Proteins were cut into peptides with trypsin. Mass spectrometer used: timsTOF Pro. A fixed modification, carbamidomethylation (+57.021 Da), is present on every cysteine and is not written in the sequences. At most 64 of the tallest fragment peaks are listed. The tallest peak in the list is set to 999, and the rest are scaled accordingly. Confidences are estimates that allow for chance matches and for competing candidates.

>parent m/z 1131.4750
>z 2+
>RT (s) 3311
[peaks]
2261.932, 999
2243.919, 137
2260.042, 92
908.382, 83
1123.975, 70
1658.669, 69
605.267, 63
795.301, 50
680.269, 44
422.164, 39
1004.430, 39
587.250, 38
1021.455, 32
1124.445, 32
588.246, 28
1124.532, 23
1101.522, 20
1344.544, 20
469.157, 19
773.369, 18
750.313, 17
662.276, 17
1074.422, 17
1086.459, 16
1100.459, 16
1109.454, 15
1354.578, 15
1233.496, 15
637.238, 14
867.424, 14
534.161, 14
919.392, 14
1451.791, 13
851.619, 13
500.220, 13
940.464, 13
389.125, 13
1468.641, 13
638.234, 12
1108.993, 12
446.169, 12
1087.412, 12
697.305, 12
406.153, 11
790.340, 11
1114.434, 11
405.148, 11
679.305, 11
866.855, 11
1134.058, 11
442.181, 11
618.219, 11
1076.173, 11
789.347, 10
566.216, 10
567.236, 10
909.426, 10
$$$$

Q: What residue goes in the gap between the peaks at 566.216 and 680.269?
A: Taking the difference yields 114.053, in agreement with asparagine (N), residue mass 114.043.

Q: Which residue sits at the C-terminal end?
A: K (lysine).

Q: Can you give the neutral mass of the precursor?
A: 2260.935 Da, where the mass equals 2 times (m/z − 1.00728).

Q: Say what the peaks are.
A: y3 (422.164), y5 (566.216), y6 (680.269), y7 (795.301), y8 (908.382), y9 (1021.455), y11 (1344.544), b3 (405.148), b5 (605.267), b7 (789.347), b11 (1354.578), y9-NH3 (1004.430), b4-H2O (500.220), b5-H2O (587.250), prec (2261.932)

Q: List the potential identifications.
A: QEM(+15.99)LSPSECYILDNGSDCK (confidence 0.99)

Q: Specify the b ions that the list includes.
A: b3, b5, b7 and b11.

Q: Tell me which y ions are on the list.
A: y3, y5, y6, y7, y8, y9 and y11.

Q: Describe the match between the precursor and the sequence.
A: Calculated m/z 1131.4716 implies an error of +3.0 ppm.